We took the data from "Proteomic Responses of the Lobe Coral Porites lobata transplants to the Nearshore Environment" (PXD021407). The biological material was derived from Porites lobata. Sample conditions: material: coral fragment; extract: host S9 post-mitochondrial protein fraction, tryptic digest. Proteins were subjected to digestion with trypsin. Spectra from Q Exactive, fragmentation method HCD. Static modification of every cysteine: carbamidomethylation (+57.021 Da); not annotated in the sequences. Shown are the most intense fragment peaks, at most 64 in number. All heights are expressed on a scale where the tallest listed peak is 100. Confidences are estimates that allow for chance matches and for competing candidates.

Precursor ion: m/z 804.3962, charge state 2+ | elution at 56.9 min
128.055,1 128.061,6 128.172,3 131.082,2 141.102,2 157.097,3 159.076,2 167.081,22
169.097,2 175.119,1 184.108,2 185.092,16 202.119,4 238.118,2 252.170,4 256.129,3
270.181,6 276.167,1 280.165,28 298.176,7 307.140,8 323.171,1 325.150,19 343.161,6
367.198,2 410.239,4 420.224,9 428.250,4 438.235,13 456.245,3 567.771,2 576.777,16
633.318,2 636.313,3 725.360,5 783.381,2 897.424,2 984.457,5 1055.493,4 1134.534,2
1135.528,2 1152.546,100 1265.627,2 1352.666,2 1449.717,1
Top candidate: SAPSIPASNFSCLTR
Certainty: 99%
Other possibilities: none close
Modifications: only the fixed ones
Molecular formula: C68H110N20O23S
Monoisotopic mass: 1606.7773 Da
Organism: Porites lobata
Measured neutral mass: 1606.778 Da
Order not shown by the fragments: S1-A2, S11-L13
Peak annotations: a(2) at 131.082 | int. AP-CO at 141.102 | int. PS-CO at 157.097 | b(2) at 159.076 | int. PS-H2O at 167.081 | int. AP at 169.097 | y(1) at 175.119 | int. PS at 185.092 | b(3)-H2O at 238.118 | b(3) at 256.129 | y(2) at 276.167 | int. PSI-H2O at 280.165 | int. PSI at 298.176 | b(4)-H2O at 325.150 | b(4) at 343.161 | a(5) at 428.250 | b(5)-H2O at 438.235 | b(5) at 456.245 | y(10)-H2O²⁺ at 567.771 | y(10)²⁺ at 576.777 | y(11)²⁺ at 633.318 | y(5) at 636.313 | y(13)²⁺ at 725.360 | y(6) at 783.381 | y(7) at 897.424 | y(8) at 984.457 | y(9) at 1055.493 | y(10)-H2O at 1134.534 | y(10)-NH3 at 1135.528 | y(10) at 1152.546 | y(11) at 1265.627 | y(12) at 1352.666 | y(13) at 1449.717